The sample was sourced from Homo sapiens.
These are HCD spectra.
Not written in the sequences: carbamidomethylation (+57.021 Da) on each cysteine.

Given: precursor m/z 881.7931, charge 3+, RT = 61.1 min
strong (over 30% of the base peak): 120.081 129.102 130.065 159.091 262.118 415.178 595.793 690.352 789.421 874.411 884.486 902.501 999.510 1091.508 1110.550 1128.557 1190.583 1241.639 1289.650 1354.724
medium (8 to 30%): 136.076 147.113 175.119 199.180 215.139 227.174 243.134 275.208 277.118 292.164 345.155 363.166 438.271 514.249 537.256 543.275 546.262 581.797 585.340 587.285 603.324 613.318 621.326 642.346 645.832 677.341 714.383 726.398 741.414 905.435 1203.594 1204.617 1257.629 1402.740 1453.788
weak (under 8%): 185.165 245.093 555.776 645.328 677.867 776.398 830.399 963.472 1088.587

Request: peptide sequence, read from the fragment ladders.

Since the precursor at m/z 881.7931 has charge 3+, its neutral mass is 2642.357 Da.

The y-ion series, read from the C-terminus, with a start of 19.018 (water plus a proton):
y1 147.113: +128.095 = K
y2 275.208: +128.095 = K
y3 438.271: +163.063 = Y
y4 585.340: +147.069 = F
y5 714.383: +129.043 = E
y7 884.486: +170.103 = a gap consistent with A + V, or G + L/I
y8 999.510: +115.024 = D
y9 1128.557: +129.047 = E
y10 1241.639: +113.082 = L/I
y11 1354.724: +113.085 = L/I
y12 1453.788: +99.064 = V
Delta (MH+ - last y): 1189.58 = a gap of unknown composition

b ions read from the N-terminal end; the starting point is a proton (1.007):
b2 262.118: +261.111 = a gap consistent with F + N
b3 363.166: +101.048 = T
b5 677.341: +314.175 = a gap consistent with K + W
b7 905.435: +228.094 = a gap consistent with D + L/I, or E + V, or M + P, or N + N
b8 1091.508: +186.073 = W
b9 1190.583: +99.075 = V
b10 1289.650: +99.067 = V
b11 1402.740: +113.090 = L/I

Partial sequence: <261.111>T<314.175><228.094>WVVLLED<170.103>EFYKK. Mass does not tell L from I, so L stands for either.

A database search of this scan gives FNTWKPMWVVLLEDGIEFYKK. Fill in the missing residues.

261.111: FN, 261.111 by calculation
314.175: WK, 314.174 by calculation
228.094: PM, 228.093 by calculation
170.103: GI, 170.106 by calculation
Peptide mass: 2642.361 Da (calculated).

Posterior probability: 0.99
Peak labels: 120.081: Imm-F, 129.102: y1-H2O, 136.076: Imm-Y, 147.113: y1, 159.091: Imm-W, 199.180: int(LL-CO), 215.139: int(LE-CO), 227.174: int(LL), 243.134: int(LE), 245.093: b2-NH3, 262.118: b2, 275.208: y2, 277.118: int(EF), 292.164: int(YK), 345.155: b3-H2O, 363.166: b3, 415.178: int(PMW), 438.271: y3, 514.249: int(PMWV), 537.256: b8-H2O^2+, 543.275: int(WKPM), 546.262: b8^2+, 555.776: y9-H2O^2+, 585.340: y4, 587.285: b9-NH3^2+, 595.793: b9^2+, 613.318: int(PMWVV), 621.326: y10^2+, 645.328: b10^2+, 677.341: b5, 677.867: y11^2+, 714.383: y5, 726.398: int(PMWVVL), 884.486: y7, 905.435: b7, 999.510: y8, 1091.508: b8, 1110.550: y9-H2O, 1128.557: y9, 1190.583: b9, 1241.639: y10, 1289.650: b10, 1354.724: y11, 1402.740: b11, 1453.788: y12